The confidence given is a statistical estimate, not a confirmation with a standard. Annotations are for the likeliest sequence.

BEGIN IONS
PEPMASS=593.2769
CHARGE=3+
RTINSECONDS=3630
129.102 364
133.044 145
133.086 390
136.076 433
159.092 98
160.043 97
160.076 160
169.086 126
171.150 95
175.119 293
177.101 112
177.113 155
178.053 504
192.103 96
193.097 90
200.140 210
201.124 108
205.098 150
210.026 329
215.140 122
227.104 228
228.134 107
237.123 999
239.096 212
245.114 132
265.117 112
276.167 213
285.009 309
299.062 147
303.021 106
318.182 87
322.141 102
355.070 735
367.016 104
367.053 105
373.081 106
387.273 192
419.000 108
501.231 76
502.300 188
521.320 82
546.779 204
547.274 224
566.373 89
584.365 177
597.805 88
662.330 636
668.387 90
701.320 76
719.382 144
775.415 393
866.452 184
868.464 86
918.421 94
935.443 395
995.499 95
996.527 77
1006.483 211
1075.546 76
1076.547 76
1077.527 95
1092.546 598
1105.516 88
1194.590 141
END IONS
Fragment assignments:
y5: 662.330
y7: 935.443
y6: 775.415
y1: 175.119
y8: 1006.483
a2: 200.140
y3: 387.273
y4: 502.300
C(cam) immonium: 133.044
b2: 228.134
y9: 1077.527
y7-NH3: 918.421
b5: 501.231
Putative peptide: NLSDAEAAAC[+57.0215]LC[+57.0215]DLVR (confidence 0.99)
Modified residues: carbamidomethylation on C10 and carbamidomethylation on C12
Chemical formula: C71H120N22O27S2
Calculated monoisotopic mass: 1776.8135 Da
Cleavages seen: 10 of 15
Order taken from the database: N1-L2, S3-A5, E6-A7, L14-V15

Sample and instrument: Source organism: Arabidopsis thaliana. Digest: trypsin. Fragmentation was carried out by HCD, with Q Exactive as the instrument.